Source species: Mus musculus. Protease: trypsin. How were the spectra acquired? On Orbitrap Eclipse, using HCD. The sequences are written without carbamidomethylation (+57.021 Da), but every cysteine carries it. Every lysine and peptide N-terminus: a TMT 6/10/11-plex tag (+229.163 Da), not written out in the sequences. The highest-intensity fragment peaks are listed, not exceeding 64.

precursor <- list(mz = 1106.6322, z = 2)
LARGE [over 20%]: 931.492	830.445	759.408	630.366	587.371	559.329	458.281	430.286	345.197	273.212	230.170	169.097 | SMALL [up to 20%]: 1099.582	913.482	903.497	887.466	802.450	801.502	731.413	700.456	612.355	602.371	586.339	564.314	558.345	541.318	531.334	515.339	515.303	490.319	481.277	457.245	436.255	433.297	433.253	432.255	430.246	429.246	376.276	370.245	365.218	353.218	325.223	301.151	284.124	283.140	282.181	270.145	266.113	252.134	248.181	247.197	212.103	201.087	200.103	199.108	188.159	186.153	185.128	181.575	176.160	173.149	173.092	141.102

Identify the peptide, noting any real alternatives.
DITAEATPALAQTLPGGK
Confidence: 99%
Could also be: -

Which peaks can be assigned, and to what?
376.276: y1 | 433.297: y2 | 490.319: y3 | 587.371: y4 | 700.456: y5 | 801.502: y6 | 345.197: b1 | 458.281: b2 | 559.329: b3 | 630.366: b4 | 759.408: b5 | 830.445: b6 | 931.492: b7 | 1099.582: b9 | 541.318: b3-H2O | 612.355: b4-H2O | 913.482: b7-H2O | 430.286: a2 | 531.334: a3 | 602.371: a4 | 731.413: a5 | 802.450: a6 | 903.497: a7 | 141.102: internal PA-CO | 169.097: internal PA | 173.092: internal TA | 185.128: internal AL | 199.108: internal TP | 200.103: internal AQ | 201.087: internal AE | 212.103: internal PGG | 252.134: internal ATP-H2O | 270.145: internal ATP | 282.181: internal PAL | 283.140: internal AQT-H2O | 301.151: internal AQT | 353.218: internal PALA | 481.277: internal PALAQ | 230.170: cleaved tag

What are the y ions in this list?
y1, y2, y3, y4, y5 and y6.

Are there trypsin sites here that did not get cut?
Zero missed sites.

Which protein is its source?
A-kinase anchor protein 12 (Akap12, Q9WTQ5), residues 920 to 937.

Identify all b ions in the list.
b1, b2, b3, b4, b5, b6, b7 and b9.